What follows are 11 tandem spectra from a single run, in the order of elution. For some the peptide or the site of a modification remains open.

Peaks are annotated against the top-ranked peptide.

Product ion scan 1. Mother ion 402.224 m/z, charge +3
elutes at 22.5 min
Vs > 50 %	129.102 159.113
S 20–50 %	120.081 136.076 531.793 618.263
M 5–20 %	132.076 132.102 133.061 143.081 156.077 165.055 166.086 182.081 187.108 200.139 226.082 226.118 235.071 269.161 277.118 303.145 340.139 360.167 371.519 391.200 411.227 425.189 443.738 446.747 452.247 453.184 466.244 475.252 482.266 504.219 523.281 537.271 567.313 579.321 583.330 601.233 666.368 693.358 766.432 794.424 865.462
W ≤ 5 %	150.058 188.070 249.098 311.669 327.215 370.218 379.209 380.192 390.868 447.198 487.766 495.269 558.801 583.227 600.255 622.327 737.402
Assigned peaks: nothing assigned
Candidate sequences: unknown

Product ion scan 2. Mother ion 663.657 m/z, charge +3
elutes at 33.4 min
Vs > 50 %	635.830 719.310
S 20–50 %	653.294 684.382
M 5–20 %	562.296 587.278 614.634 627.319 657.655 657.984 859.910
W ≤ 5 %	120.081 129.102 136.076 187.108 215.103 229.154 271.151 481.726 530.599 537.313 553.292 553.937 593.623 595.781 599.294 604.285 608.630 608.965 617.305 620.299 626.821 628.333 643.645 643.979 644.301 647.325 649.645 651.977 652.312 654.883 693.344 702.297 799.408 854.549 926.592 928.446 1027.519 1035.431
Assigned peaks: 604.285 y_5, 719.310 y_6 +D, 635.830 b_10++, 693.344 b_11++ +D, 626.821 b_10-H2O++, 627.319 b_10-NH3++, 657.655 precursor-H2O+++, 657.984 precursor-NH3+++
Candidate sequences:
  LRQC(cam)KVIDEQDEDEVL (prob. 25%)

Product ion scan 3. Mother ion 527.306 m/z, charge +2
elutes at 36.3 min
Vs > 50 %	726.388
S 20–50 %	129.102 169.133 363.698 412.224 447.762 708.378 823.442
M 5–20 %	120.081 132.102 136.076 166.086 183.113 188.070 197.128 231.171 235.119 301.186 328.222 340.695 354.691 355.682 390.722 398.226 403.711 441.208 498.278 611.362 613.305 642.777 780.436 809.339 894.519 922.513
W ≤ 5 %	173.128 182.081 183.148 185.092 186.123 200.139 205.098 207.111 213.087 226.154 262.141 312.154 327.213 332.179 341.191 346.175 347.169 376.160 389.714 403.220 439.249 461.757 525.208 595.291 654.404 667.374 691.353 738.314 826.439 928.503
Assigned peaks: 132.102 y_1 +L, 231.171 y_2 +V, 328.222 y_3 +P, 327.213 b_3 +LGR, 611.362 b_6 +VGQ, 726.388 b_7 +D, 363.698 b_7++, 823.442 b_8 +P, 412.224 b_8++, 922.513 b_9 +V, 461.757 b_9++, 708.378 b_7-H2O, 354.691 b_7-H2O++, 403.220 b_8-H2O++, 403.711 b_8-NH3++, 894.519 a_9, 169.133 internal-PV-CO, 185.092 internal-DP-CO, 197.128 internal-PV, 213.087 internal-DP, 312.154 internal-DPV
Candidate sequences:
  LGRVGQDPVL (prob. 90%)

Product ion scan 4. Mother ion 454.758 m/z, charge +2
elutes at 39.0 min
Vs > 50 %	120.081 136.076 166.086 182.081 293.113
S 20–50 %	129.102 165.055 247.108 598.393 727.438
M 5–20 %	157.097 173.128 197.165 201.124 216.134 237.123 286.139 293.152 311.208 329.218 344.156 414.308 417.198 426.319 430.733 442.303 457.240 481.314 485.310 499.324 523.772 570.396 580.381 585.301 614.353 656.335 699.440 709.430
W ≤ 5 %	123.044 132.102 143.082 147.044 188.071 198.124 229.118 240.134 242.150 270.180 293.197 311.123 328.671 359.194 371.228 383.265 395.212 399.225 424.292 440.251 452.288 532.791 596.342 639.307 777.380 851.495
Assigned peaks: 182.081 y_1 +Y, 311.123 y_2 +E, 216.134 b_2 +KS, 329.218 b_3 +L, 442.303 b_4 +I, 499.324 b_5 +G, 598.393 b_6 +V, 727.438 b_7 +E, 293.113 y_2-H2O, 198.124 b_2-H2O, 311.208 b_3-H2O, 424.292 b_4-H2O, 481.314 b_5-H2O, 580.381 b_6-H2O, 709.430 b_7-H2O, 414.308 a_4, 570.396 a_6, 699.440 a_7, 129.102 internal-GV-CO, 157.097 internal-GV, 173.128 internal-SL-CO, 201.124 internal-SL, 229.118 internal-VE, 270.180 internal-IGV, 286.139 internal-GVE, 371.228 internal-SLIG, 383.265 internal-LIGV, 399.225 internal-IGVE, 136.076 imm. Y
Candidate sequences:
  KSLIGVEY (prob. 98%)

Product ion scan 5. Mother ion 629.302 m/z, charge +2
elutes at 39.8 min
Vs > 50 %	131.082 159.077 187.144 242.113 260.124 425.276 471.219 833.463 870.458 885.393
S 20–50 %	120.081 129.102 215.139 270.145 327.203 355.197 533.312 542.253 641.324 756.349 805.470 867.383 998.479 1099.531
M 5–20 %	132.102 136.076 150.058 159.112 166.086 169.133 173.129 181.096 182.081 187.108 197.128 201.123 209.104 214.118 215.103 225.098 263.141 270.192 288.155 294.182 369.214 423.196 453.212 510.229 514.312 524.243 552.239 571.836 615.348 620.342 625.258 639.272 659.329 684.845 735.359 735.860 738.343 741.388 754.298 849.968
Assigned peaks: 132.102 y_1 +L, 471.219 y_4 +HSD, 542.253 y_5 +A, 641.324 y_6 +V, 756.349 y_7 +D, 885.393 y_8 +E, 998.479 y_9 +L, 1099.531 y_10 +T, 159.077 b_2 +SA, 260.124 b_3 +T, 453.212 y_4-H2O, 524.243 y_5-H2O, 738.343 y_7-H2O, 867.383 y_8-H2O, 242.113 b_3-H2O, 355.197 b_4-H2O, 131.082 a_2, 187.108 internal-DV-CO, 187.144 internal-TL-CO, 197.128 internal-TL-H2O, 209.104 internal-AH, 215.103 internal-DV, 215.139 internal-TL, 225.098 internal-HS, 423.196 internal-DVAH
Candidate sequences:
  SATLEDVAHSDL (prob. 99%)

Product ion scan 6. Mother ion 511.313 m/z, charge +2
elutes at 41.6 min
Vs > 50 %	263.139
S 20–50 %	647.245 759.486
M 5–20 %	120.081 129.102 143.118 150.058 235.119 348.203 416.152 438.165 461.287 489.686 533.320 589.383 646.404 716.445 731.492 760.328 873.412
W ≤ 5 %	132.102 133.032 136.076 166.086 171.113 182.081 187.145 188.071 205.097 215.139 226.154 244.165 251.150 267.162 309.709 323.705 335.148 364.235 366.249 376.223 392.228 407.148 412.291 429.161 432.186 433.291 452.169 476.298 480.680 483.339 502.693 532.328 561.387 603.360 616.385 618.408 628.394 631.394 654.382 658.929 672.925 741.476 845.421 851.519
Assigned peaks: 166.086 y_1 +F, 263.139 y_2 +P, 376.223 y_3 +I, 851.519 y_7, 171.113 b_2 +AV, 533.320 b_5 +KPH, 267.162 b_5++, 646.404 b_6 +I, 323.705 b_6++, 759.486 b_7 +I, 628.394 b_6-H2O, 741.476 b_7-H2O, 143.118 a_2, 618.408 a_6, 731.492 a_7, 226.154 internal-KP, 235.119 internal-PH, 251.150 internal-HI, 348.203 internal-PHI, 364.235 internal-HII, 461.287 internal-PHII, 476.298 internal-KPHI, 120.081 imm. F
Candidate sequences:
  AVKPHIIPF (prob. 90%)

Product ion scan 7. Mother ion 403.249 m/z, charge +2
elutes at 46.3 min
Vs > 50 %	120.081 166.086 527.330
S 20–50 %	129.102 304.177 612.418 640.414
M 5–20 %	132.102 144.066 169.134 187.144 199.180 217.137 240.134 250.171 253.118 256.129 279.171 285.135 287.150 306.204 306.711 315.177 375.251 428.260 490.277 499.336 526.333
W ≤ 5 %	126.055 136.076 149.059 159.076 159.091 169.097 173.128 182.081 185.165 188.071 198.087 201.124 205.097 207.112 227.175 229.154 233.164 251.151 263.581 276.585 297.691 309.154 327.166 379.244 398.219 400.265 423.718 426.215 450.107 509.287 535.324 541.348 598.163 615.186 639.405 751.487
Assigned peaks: 166.086 y_1 +F, 279.171 y_2 +L, 159.076 b_2 +AS, 315.177 b_3 +R, 428.260 b_4 +I, 527.330 b_5 +V, 640.414 b_6 +L, 400.265 a_4, 499.336 a_5, 612.418 a_6, 120.081 imm. F
Candidate sequences:
  ASRIVLF (prob. 70%)
  ARSLVLF (prob. 10%)
Another sequence also explains some of the peaks.

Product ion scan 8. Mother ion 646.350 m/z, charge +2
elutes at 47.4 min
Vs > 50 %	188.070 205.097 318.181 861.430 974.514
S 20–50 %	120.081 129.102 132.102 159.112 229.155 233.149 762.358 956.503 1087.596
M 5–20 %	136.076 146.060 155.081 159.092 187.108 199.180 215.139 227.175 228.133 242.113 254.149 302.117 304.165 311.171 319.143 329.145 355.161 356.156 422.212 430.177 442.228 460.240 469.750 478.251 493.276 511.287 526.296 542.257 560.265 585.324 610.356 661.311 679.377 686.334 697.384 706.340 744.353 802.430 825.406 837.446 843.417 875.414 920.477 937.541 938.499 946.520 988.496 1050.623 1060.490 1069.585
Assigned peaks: 205.097 y_1 +W, 318.181 y_2 +I, 560.265 b_6, 661.311 b_7 +T, 762.358 b_8 +T, 861.430 b_9 +V, 974.514 b_10 +I, 1087.596 b_11 +I, 155.081 b_2-H2O, 542.257 b_6-H2O, 744.353 b_8-H2O, 843.417 b_9-H2O, 422.212 b_9-H2O++, 956.503 b_10-H2O, 1069.585 b_11-H2O, 946.520 a_10, 199.180 internal-II-CO, 227.175 internal-II, 159.092 imm. W
Candidate sequences:
  ATGSKDTTVIIW (prob. 98%)

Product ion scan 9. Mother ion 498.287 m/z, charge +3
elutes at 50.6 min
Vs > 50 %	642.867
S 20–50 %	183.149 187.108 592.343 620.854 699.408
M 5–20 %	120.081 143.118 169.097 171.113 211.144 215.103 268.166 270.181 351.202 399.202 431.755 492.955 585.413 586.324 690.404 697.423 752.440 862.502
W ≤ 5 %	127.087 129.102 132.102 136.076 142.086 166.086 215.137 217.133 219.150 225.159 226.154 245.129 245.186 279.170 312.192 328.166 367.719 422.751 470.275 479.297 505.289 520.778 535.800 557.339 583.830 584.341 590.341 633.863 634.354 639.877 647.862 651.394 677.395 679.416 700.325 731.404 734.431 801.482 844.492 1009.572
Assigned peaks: 166.086 y_1 +F, 279.170 y_2 +L, 862.502 y_7, 431.755 y_7++, 1009.572 y_8 +F, 505.289 y_8++, 590.341 y_10++ +AV, 639.877 y_11++ +V, 215.103 b_2 +DV, 844.492 y_7-H2O, 422.751 y_7-H2O++, 187.108 a_2, 270.181 internal-VVA, 584.341 internal-PKTEK, 697.423 internal-PKTEKL, 120.081 imm. F
Candidate sequences:
  DVVAVFPKTEKLF (prob. 90%)

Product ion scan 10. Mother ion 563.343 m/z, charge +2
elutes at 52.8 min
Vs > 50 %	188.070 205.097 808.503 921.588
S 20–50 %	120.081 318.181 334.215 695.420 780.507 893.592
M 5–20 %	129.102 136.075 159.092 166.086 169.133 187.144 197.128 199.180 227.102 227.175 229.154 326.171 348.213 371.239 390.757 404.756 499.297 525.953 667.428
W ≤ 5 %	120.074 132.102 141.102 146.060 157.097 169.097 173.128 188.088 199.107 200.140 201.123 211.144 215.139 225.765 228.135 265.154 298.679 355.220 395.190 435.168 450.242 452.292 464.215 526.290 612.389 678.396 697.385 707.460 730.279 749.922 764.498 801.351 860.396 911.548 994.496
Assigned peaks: 205.097 y_1 +W, 318.181 y_2 +L, 911.548 y_7, 215.139 b_2 +TL, 371.239 b_3 +R, 499.297 b_4 +Q, 298.679 b_5++ +P, 695.420 b_6 +V, 348.213 b_6++, 808.503 b_7 +I, 404.756 b_7++, 921.588 b_8 +L, 197.128 b_2-H2O, 678.396 b_6-NH3, 452.292 b_8-H2O++, 187.144 a_2, 667.428 a_6, 780.507 a_7, 893.592 a_8, 199.180 internal-IL-CO, 227.175 internal-IL, 159.092 imm. W
Candidate sequences:
  TLRQPVILW (prob. 98%)

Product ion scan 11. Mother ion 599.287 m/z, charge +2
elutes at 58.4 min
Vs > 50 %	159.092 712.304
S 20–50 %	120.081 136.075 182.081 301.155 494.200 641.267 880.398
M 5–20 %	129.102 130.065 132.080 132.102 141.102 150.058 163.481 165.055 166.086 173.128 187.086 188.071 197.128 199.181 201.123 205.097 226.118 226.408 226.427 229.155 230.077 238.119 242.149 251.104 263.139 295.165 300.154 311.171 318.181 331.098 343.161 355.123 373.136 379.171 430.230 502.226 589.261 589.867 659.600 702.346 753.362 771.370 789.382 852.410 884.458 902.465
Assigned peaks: 132.102 y_1 +L, 318.181 y_2 +W, 379.171 b_3 +(ac)-AQH, 494.200 b_4 +D, 641.267 b_5 +F, 712.304 b_6 +A, 880.398 b_8 +PA, 120.081 imm. F, 159.092 imm. W
Candidate sequences:
  (ac)-AQHDFAPAWL (prob. 95%)

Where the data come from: Material from Homo sapiens was analysed. Sample conditions: strain: HEK 293T; extract: chymotrypsin digest. Protein digestion was performed with chymotrypsin. MS/MS on Q Exactive, fragmentation by HCD.